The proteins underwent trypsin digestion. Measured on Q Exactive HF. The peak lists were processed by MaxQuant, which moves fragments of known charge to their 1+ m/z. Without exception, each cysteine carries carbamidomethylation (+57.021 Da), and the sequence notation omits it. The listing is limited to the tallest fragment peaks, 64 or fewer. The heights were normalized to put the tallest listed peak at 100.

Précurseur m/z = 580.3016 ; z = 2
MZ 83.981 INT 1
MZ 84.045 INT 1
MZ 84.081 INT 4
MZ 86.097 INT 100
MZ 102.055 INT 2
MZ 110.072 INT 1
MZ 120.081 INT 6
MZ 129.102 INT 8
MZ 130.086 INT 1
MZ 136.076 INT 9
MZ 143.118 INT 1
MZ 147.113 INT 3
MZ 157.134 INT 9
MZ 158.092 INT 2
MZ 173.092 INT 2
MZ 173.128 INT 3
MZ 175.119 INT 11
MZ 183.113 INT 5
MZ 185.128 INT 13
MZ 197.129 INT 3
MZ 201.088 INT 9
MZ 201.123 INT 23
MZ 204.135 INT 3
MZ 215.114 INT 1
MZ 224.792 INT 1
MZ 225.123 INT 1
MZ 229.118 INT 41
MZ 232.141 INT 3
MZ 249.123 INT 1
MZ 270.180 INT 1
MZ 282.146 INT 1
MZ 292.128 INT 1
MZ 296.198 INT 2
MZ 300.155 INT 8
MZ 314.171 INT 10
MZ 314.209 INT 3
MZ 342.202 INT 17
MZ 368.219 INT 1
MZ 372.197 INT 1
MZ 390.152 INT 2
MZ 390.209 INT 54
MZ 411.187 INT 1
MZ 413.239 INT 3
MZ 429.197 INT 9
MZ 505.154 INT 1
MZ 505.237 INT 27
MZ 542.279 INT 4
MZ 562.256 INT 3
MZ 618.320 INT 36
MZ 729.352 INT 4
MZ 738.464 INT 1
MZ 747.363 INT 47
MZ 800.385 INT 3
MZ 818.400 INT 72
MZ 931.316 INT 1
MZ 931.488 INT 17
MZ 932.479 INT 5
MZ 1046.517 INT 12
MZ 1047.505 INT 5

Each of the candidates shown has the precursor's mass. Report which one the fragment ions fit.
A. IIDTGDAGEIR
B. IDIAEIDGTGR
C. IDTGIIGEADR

B; IDIAEIDGTGR.

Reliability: secure
Fragment ions: 84.05 [immonium E-H2O], 86.10 [immonium L/I], 102.06 [immonium E], 157.13 [internal IA-CO], 158.09 [y1-NH3], 173.09 [internal AE-CO], 175.12 [y1], 185.13 [internal IA], 201.09 [internal AE], 201.12 [a2], 215.11 [y2-NH3], 229.12 [b2], 232.14 [y2], 300.16 [internal DIA], 314.17 [internal IAE], 314.21 [a3], 342.20 [b3], 372.20 [y4-H2O], 390.21 [y4], 413.24 [b4], 429.20 [internal DIAE], 505.24 [y5], 542.28 [b5], 618.32 [y6], 729.35 [y7-H2O], 747.36 [y7], 800.39 [y8-H2O], 818.40 [y8], 931.49 [y9], 1046.52 [y10]